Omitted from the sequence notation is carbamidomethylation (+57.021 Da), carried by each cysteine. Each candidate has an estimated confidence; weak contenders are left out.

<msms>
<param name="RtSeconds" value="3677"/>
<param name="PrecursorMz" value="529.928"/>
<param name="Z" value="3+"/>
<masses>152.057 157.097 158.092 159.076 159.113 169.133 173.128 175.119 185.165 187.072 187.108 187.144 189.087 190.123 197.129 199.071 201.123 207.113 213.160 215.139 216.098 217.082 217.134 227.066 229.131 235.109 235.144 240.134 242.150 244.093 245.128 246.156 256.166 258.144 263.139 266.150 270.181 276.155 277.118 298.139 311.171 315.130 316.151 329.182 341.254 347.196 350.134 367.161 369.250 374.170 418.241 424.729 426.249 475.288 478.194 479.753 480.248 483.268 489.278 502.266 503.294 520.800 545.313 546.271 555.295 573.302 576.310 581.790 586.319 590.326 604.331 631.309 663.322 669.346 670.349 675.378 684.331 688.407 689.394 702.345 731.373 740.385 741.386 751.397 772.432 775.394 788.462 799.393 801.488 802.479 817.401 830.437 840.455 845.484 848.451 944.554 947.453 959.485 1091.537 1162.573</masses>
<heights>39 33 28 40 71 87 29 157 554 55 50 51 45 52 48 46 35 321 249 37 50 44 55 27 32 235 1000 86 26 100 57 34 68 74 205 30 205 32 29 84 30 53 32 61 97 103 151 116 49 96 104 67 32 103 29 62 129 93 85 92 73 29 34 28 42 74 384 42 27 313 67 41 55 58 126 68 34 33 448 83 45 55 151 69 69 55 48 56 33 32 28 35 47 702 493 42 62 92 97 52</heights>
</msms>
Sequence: YVYADQPFEKAEK, probability 99%
Modifications: none | Formula: C74H106N16O23 | Calculated monoisotopic mass: 1586.7617 Da | Bonds covered: 9 of 12 | Protein match: Sulfonate ABC transporter, periplasmic sulfonate-binding protein (SPO3620, Q5LME3) | Species: Ruegeria pomeroyi | Observed mass: 1586.762 Da | Order taken from the database: Y1-V2, D5-Q6, E12-K13
Assigned peaks: 276.155 = y2 | 347.196 = y3 | 475.288 = y4 | 604.331 = y5 | 751.397 = y6 | 848.451 = y7 | 424.729 = y7²⁺ | 1091.537 = y9 | 546.271 = y9²⁺ | 1162.573 = y10 | 581.790 = y10²⁺ | 663.322 = y11²⁺ | 263.139 = b2 | 258.144 = y2-H2O | 329.182 = y3-H2O | 586.319 = y5-H2O | 830.437 = y7-H2O | 959.485 = y8-NH3 | 479.753 = y8-H2O²⁺ | 480.248 = y8-NH3²⁺ | 245.128 = b2-H2O | 235.144 = a2 | 315.130 = internal-ADQ | 350.134 = internal-YAD | 374.170 = internal-PFE | 478.194 = internal-YADQ | 502.266 = internal-PFEK | 573.302 = internal-PFEKA | 702.345 = internal-PFEKAE

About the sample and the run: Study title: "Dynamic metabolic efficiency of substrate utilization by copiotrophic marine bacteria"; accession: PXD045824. Species in the dataset: Alteromonas macleodii and Ruegeria pomeroyi DSS-3. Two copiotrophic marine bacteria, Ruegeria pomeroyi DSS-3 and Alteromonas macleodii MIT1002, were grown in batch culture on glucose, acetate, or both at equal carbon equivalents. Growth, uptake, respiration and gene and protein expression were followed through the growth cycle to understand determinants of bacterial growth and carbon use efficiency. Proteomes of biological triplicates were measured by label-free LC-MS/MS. Sample conditions: strain: DSS-3; material: cells; medium: glucose + acetate. Proteins were subjected to digestion with trypsin. Spectra were acquired on Orbitrap Fusion.